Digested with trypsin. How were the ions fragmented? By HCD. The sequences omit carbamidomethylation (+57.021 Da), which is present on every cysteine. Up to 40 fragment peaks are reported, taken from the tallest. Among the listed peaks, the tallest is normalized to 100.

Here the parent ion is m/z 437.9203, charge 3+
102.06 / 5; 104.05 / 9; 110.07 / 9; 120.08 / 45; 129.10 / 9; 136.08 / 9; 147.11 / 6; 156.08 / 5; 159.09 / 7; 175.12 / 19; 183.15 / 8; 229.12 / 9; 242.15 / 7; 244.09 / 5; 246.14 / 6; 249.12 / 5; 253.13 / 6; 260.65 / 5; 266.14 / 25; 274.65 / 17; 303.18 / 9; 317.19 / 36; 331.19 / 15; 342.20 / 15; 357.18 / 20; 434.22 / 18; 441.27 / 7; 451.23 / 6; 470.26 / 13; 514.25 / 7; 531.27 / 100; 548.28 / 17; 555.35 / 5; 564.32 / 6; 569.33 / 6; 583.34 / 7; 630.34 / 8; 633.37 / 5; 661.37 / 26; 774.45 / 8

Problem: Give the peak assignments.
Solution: 175.12 (y1 +R), 303.18 (y2 +Q), 434.22 (y3 +M), 531.27 (y4 +P), 266.14 (y4²⁺), 630.34 (y5 +V), 242.15 (b2 +LQ), 357.18 (b3 +D), 470.26 (b4 +L), 583.34 (b5 +L), 514.25 (y4-NH3), 555.35 (a5), 229.12 (int DL), 244.09 (int QD), 342.20 (int DLL), 441.27 (int DLLV), 104.05 (immonium M)

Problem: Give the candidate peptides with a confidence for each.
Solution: LQDLLVVPMQR, 0.99

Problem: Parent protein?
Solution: Guanine nucleotide exchange factor VAV2 (VAV2, P52735), residues 325 to 335.

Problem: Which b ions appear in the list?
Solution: b2, b3, b4 and b5.